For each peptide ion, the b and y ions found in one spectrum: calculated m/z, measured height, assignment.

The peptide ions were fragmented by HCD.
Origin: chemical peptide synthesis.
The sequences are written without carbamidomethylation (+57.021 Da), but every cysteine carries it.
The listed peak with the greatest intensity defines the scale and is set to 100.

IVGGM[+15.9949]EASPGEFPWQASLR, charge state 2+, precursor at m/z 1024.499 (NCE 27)
> (1287.65 100) [y(11)]
> (857.46 41) [y(7)]
> (1374.68 35) [y(12)]
> (1004.53 19) [y(8)]
> (761.35 13) [b(8)]
> (1445.72 13) [y(13)]
> (674.32 11) [b(7)]
> (446.27 8) [y(4)]
> (1191.54 8) [b(12)]
> (175.12 6) [y(1)]
> (375.24 6) [y(3)]
> (1190.60 6) [y(10)]
> (1574.76 6) [y(14)]
> (574.33 5) [y(5)]
> (918.42 5) [y(17)^2]
> (1044.47 5) [b(11)]
> (474.24 4) [b(5)]
> (603.28 4) [b(6)]
> (760.41 3) [y(6)]
> (1835.84 3) [y(17)]
> (213.16 2) [b(2)]
> (288.20 2) [y(2)]
> (644.33 2) [y(11)^2]
> (1133.57 2) [y(9)]

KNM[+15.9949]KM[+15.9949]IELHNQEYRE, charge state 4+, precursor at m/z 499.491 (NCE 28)
> (467.22 100) [y(3)]
> (596.27 70) [y(4)]
> (622.95 60) [y(14)^3]
> (665.82 50) [y(10)^2]
> (518.28 40) [b(4)]
> (544.76 40) [y(8)^2]
> (579.29 40) [b(9)^2]
> (609.28 40) [y(9)^2]
> (419.69 30) [y(6)^2]
> (424.55 30) [b(10)^3]
> (488.22 30) [y(7)^2]
> (724.33 30) [y(5)]
> (493.23 20) [y(11)^3]
> (838.37 20) [y(6)]
> (386.53 10) [b(9)^3]
> (510.25 10) [b(12)^3]
> (584.94 10) [y(13)^3]
> (739.34 10) [y(11)^2]

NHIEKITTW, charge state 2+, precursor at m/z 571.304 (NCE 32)
> (252.11 100) [b(2)]
> (306.14 49) [y(2)]
> (205.10 44) [y(1)]
> (365.19 31) [b(3)]
> (890.50 27) [y(7)]
> (514.28 25) [y(8)^2]
> (777.41 22) [y(6)]
> (494.24 19) [b(4)]
> (735.41 18) [b(6)]
> (622.33 15) [b(5)]
> (836.46 13) [b(7)]
> (648.37 9) [y(5)]
> (469.26 7) [b(8)^2]
> (418.73 5) [b(7)^2]
> (407.19 4) [y(3)]
> (937.51 4) [b(8)]
> (520.28 3) [y(4)]
> (311.67 1) [b(5)^2]
> (368.21 1) [b(6)^2]

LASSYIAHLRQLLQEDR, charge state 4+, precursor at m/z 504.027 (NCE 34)
> (689.88 100) [y(11)^2]
> (746.42 59) [y(12)^2]
> (654.36 38) [y(10)^2]
> (827.95 36) [y(13)^2]
> (871.47 24) [y(14)^2]
> (585.83 17) [y(9)^2]
> (175.12 15) [y(1)]
> (610.33 15) [y(15)^3]
> (185.13 13) [b(2)]
> (581.32 10) [y(14)^3]
> (290.15 9) [y(2)]
> (552.31 9) [y(13)^3]
> (529.29 8) [y(8)^2]
> (914.99 7) [y(15)^2]
> (436.58 6) [y(10)^3]
> (547.25 6) [y(4)]
> (660.33 6) [y(5)]
> (497.95 5) [y(12)^3]
> (634.01 5) [y(16)^3]
> (613.66 4) [b(16)^3]
> (460.26 3) [y(11)^3]
> (575.32 3) [b(15)^3]
> (773.42 3) [y(6)]
> (901.47 3) [y(7)]
> (419.19 2) [y(3)]
> (522.26 2) [b(5)]
> (919.99 2) [b(16)^2]